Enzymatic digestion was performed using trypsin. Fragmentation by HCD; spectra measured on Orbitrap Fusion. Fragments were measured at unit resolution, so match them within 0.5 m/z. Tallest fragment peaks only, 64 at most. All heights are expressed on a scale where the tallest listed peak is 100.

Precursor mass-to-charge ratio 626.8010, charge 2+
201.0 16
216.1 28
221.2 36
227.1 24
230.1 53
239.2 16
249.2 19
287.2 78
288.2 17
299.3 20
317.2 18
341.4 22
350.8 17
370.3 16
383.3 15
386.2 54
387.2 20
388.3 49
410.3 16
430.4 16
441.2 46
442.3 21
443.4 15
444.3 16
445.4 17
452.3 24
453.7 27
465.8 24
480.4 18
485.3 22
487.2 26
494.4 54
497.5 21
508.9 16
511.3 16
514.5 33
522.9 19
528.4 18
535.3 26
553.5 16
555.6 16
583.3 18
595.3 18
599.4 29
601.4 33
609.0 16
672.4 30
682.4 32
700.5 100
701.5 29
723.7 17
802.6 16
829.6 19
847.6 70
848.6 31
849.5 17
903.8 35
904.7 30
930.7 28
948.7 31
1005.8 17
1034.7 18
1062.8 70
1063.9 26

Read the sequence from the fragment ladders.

The precursor is at m/z 626.8010, its charge is 2+, and its neutral mass is 1251.587 Da.

b series read N-terminus first; origin at a proton (1.007):
b2 249.2: +248.2 = a gap consistent with F + T, or M(+15.99) + T
b3 386.2: +137.0 = H
b4 487.2: +101.0 = T
b? 601.4: +114.2 = maybe N, or G + G
b? 700.5: +99.1 = V
b? 847.6: +147.1 = F
b? 948.7: +101.1 = T
b? 1005.8: +57.1 = G
b? 1062.8: +57.0 = G
Going from the last b ion to the whole peptide (MH+ minus water): 171.8 = a gap consistent with A + T, or D + G

Reading, N- to C-terminus: [248.2]HT[114.2]VFTGG[171.8] (unresolved stretches are given as masses).

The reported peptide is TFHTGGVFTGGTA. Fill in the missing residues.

248.2: TF, 248.116 by calculation
114.2: GG, 114.043 by calculation
171.8: TA, 172.085 by calculation
Total: 1251.588 Da calculated, 1251.587 Da from the precursor.

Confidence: 99%
Annotation: 700.5: b7, 847.6: b8, 1062.8: b11, 386.2: b3, 221.2: a2, 601.4: b6, 682.4: b7-H2O, 948.7: b9, 848.6: b8+i, 701.5: b7+i, 930.7: b9-H2O, 487.2: b4, 1063.9: b11+i, 535.3: y6-H2O, 829.6: b8-H2O, 249.2: b2, 583.3: b6-H2O, 1005.8: b10, 553.5: y6